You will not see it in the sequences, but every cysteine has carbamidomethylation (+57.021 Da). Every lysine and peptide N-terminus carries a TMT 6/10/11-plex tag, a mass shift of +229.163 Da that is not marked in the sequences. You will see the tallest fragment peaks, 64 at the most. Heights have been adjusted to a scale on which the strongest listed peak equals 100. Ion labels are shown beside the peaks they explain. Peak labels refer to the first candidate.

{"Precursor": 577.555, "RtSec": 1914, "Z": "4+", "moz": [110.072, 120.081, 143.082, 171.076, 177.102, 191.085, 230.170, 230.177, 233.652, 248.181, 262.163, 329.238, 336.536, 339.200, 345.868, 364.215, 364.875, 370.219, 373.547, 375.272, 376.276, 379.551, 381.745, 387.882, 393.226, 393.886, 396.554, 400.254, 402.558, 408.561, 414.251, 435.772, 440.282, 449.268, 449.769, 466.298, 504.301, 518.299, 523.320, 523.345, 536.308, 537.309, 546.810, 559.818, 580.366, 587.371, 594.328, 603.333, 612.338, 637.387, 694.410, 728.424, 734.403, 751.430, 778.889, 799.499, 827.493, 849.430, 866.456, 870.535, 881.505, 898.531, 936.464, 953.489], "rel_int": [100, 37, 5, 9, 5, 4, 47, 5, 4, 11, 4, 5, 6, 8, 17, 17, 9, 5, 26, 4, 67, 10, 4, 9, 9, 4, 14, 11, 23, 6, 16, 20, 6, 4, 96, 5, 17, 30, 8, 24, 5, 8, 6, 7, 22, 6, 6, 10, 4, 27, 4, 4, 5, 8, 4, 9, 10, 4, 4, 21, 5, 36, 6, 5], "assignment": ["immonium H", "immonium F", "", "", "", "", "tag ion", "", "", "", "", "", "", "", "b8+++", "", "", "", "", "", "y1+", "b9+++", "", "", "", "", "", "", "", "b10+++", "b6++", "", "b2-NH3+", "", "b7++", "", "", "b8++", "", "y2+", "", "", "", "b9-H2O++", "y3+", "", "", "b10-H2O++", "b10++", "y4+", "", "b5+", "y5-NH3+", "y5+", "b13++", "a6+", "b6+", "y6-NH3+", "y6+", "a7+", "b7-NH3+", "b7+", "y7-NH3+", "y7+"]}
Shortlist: {"RAPSSVAHTSMSDNGGFK": 0.99}
Modifications: only the fixed ones | Monoisotopic mass: 2306.1843 Da | Bond coverage: 13 of 17 | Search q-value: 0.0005 | Source protein: U5 small nuclear ribonucleoprotein TSSC4 (TSSC4, Q9Y5U2) | Organism: Homo sapiens

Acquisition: In terms of species, the sample is from Homo sapiens. Recorded for this sample: run type: fraction series; material: cells; fraction: 8. The proteins underwent trypsin digestion. Spectra from Q Exactive HF, fragmentation method HCD.